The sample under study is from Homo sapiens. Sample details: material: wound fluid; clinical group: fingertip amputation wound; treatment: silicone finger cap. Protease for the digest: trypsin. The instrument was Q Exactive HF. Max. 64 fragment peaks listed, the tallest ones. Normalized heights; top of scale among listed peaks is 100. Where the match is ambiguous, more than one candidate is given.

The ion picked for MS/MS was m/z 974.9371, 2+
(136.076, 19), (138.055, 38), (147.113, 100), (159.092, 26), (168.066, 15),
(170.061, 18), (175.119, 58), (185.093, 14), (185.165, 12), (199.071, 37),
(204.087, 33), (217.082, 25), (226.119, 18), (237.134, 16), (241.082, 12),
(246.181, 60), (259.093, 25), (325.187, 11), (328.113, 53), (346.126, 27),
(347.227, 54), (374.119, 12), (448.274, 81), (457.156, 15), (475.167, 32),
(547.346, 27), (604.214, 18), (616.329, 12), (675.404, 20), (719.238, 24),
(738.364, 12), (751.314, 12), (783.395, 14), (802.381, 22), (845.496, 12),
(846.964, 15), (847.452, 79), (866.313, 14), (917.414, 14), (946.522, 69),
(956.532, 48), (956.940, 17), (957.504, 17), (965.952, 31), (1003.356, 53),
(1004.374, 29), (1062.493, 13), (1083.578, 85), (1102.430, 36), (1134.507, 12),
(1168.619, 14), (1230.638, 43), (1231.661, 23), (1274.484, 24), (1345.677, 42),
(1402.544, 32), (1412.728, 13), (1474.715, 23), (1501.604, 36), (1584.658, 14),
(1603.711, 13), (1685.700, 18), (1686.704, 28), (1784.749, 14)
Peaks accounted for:
  147.113 y1+ +K
  246.181 y2+ +V
  347.227 y3+ +T
  448.274 y4+ +T
  547.346 y5+ +V
  675.404 y6+ +Q
  847.452 y7+ +D[Carbamidomethyl]
  946.522 y8+ +V
  1083.578 y9+ +H
  1230.638 y10+ +F
  1345.677 y11+ +D
  1474.715 y12+ +E
  802.381 y13++ +E
  917.414 y15++ +TE
  217.082 b2+ +DT
  346.126 b3+ +E
  475.167 b4+ +E
  604.214 b5+ +E
  719.238 b6+ +D
  866.313 b7+ +F
  1003.356 b8+ +H
  1102.430 b9+ +V
  1274.484 b10+ +D[Carbamidomethyl]
  1402.544 b11+ +Q
  1501.604 b12+ +V
  751.314 b12++
  199.071 b2-H2O+
  328.113 b3-H2O+
  457.156 b4-H2O+
  1584.658 b13-H2O+
  1685.700 b14-H2O+
  1784.749 b15-H2O+
  965.952 parent-H2O++
  237.134 HV internal
  241.082 EE-H2O internal
  259.093 EE internal
  374.119 EED internal
  1686.704 b14-H2O+ isotope
Hits:
#1 DTEEEDFHVD[Carbamidomethyl]QVTTVK, good
Mods: carbamidomethylation on D10
Molecular formula: C82H125N21O34
Error: -5.2 ppm
Intensity explained: 72%
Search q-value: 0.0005
Order not fixed by the main ion series: none